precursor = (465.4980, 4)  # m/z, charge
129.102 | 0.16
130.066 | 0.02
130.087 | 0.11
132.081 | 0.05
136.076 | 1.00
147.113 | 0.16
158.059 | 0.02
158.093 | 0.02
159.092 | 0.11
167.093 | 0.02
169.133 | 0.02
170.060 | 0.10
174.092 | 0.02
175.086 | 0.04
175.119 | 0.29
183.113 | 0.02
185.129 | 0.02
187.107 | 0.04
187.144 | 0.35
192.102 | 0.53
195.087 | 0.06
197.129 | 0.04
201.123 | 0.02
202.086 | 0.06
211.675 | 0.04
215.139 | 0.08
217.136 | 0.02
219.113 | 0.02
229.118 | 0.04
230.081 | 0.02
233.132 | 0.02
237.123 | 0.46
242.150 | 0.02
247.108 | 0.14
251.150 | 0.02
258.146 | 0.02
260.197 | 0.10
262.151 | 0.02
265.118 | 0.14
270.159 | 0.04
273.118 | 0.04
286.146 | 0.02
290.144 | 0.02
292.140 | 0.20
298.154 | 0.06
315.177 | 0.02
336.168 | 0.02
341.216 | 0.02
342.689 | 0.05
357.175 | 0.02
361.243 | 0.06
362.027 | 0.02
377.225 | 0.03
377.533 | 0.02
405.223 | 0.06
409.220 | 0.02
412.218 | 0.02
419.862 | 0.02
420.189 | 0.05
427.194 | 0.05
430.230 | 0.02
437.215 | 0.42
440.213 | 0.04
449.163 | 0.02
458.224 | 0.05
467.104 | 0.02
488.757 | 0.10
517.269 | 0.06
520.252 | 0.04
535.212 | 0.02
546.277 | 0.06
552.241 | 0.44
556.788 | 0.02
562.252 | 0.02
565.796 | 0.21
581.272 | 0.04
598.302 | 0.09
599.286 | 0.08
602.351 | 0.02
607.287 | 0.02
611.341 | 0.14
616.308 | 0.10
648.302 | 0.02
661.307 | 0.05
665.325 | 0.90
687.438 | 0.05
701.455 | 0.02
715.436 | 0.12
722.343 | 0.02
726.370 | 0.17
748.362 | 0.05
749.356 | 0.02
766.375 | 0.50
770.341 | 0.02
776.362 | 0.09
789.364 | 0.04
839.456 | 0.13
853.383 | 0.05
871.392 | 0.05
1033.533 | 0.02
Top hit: WKEATIPGHLN(deam)SYTIK (confidence 99%)
Elemental formula: C86H131N21O25
Mass error: +0.2 ppm
Cleavages seen: 11 of 15
Taxon: Homo sapiens
Neutral mass: 1857.963 Da
Order not fixed by the main ion series: W1-K2, E3-T5, S12-Y13
Ions assigned:
* 129.102 = y1-H2O
* 130.087 = y1-NH3
* 136.076 = imm. Y
* 147.113 = y1
* 158.093 = b2 2+
* 159.092 = imm. W
* 260.197 = y2
* 292.140 = internal PGH
* 298.154 = b2-NH3
* 315.177 = b2
* 361.243 = y3
* 377.533 = y10 3+
* 405.223 = internal IPGH
* 427.194 = b3-NH3
* 430.230 = internal KEAT
* 488.757 = y8 2+
* 517.269 = y9 2+
* 520.252 = internal PGHLN(deam)
* 556.788 = y10-H2O 2+
* 565.796 = y10 2+
* 598.302 = b5-H2O
* 599.286 = b5-NH3
* 607.287 = internal PGHLN(deam)S
* 611.341 = y5
* 616.308 = b5
* 726.370 = y6
* 839.456 = y7
* 1033.533 = y9

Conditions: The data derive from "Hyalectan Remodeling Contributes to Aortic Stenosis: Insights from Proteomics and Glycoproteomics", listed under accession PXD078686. Taxon: Homo sapiens. Human aortic valve leaflets from heart transplant donors (controls) and from patients with calcific aortic valve disease, the latter split into noncalcified and calcified regions, were profiled by extracellular matrix proteomics to study hyalectan remodelling. This dataset holds the guanidine hydrochloride (core matrisome) extracts. Conditions of this sample: material: aortic valve leaflet; extract: 4 M guanidine hydrochloride extract (core matrisome), deglycosylated. The digesting enzyme was trypsin. Acquisition: HCD on Q Exactive HF.